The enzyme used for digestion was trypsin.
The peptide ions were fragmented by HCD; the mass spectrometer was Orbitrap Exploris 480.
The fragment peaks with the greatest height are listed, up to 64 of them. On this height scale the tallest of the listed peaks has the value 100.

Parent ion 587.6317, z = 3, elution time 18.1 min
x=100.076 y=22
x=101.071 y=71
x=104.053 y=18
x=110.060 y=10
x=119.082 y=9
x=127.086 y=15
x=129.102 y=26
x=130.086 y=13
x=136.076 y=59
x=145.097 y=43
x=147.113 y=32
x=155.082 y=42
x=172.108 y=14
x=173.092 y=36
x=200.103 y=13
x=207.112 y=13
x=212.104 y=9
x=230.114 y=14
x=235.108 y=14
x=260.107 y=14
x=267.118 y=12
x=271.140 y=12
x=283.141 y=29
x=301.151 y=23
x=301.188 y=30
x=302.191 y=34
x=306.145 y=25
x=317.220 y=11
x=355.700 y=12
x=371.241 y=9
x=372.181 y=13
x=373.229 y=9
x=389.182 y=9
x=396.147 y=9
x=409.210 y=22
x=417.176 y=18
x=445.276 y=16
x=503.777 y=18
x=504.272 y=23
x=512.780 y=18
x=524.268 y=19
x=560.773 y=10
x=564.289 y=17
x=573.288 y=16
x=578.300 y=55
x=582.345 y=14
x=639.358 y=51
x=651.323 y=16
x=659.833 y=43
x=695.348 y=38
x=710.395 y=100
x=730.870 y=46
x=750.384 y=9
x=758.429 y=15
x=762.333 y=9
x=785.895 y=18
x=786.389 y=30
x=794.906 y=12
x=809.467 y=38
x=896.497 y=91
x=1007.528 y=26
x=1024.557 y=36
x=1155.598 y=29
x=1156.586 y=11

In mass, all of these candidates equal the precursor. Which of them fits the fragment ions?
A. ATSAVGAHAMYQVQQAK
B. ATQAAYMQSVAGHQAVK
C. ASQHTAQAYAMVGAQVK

Option B: ATQAAYMQSVAGHQAVK. Matched ions (b and y): 4 for A, 18 for B and 3 for C.

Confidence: 0.99
Assigned peaks: 147.11 -> y1; 317.22 -> y3; 445.28 -> y4; 639.36 -> y6; 710.40 -> y7; 355.70 -> y7^2; 809.47 -> y8; 896.50 -> y9; 1024.56 -> y10; 512.78 -> y10^2; 1155.60 -> y11; 578.30 -> y11^2; 659.83 -> y12^2; 695.35 -> y13^2; 730.87 -> y14^2; 794.91 -> y15^2; 173.09 -> b2; 301.15 -> b3; 129.10 -> y1-H2O; 130.09 -> y1-NH3; 1007.53 -> y10-NH3; 503.78 -> y10-H2O^2; 504.27 -> y10-NH3^2; 651.32 -> y12-NH3^2; 785.90 -> y15-H2O^2; 786.39 -> y15-NH3^2; 155.08 -> b2-H2O; 283.14 -> b3-H2O; 145.10 -> a2; 172.11 -> internal QA-CO; 200.10 -> internal QA; 207.11 -> internal AY-CO; 212.10 -> internal TQ-H2O; 230.11 -> internal TQ; 235.11 -> internal AY; 260.11 -> internal MQ; 271.14 -> internal QAA; 306.15 -> internal AAY; 101.07 -> Imm-Q; 104.05 -> Imm-M; 136.08 -> Imm-Y